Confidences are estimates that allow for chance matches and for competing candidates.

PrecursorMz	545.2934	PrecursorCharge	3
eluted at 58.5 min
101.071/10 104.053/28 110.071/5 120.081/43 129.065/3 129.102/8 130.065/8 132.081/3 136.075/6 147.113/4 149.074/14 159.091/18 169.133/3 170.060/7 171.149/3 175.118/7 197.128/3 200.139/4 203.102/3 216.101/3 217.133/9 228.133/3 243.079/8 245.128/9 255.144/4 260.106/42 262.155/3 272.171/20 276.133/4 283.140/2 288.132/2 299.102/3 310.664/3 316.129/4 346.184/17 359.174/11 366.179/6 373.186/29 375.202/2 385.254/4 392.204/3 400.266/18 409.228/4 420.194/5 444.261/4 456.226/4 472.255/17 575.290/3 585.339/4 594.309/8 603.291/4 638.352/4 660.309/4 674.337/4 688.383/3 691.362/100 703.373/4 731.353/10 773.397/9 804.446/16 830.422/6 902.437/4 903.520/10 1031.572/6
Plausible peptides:
1. MQVPFQVLPGQHPR	secure
Calculated mass: 1632.8559 Da | Error: +1.5 ppm | Bond coverage: 11 of 13 | Protein: Dynein axonemal heavy chain 1 (DNAH1, Q9P2D7) | Observed mass: 1632.858 Da | Order taken from the database: M1-Q2, G10-Q11
Ions assigned: 691.362 [y6+], 120.081 [imm F], 260.106 [b2+], 373.186 [int PFQ], 104.053 [imm M], 272.171 [y2+], 472.255 [int QVPF], 346.184 [y6++], 804.446 [y7+], 359.174 [b3+], 731.353 [b6+], 101.071 [imm Q], 903.520 [y8+], 217.133 [int PF-CO], 245.128 [int PF], 243.079 [b2-NH3+], 594.309 [y5+], 175.118 [y1+], 830.422 [b7+], 1031.572 [y9+], 110.071 [imm H], 409.228 [y3+], 276.133 [int FQ], 200.139 [int QV-CO], 585.339 [int PFQVL], 674.337 [y6-NH3+], 456.226 [b4+], 603.291 [b5+], 638.352 [y11++], 255.144 [y2-NH3+], 228.133 [int QV], 197.128 [int VP], 392.204 [y3-NH3+], 169.133 [int VP-CO], 283.140 [int PGQ], 375.202 [int FQV]

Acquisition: Species: Homo sapiens. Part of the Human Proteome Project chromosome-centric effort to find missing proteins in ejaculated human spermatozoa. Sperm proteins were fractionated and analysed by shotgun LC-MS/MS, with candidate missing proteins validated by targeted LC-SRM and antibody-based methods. Recorded for this sample: material: ejaculated spermatozoa. Cleaved with trypsin. The peptide ions were fragmented by HCD.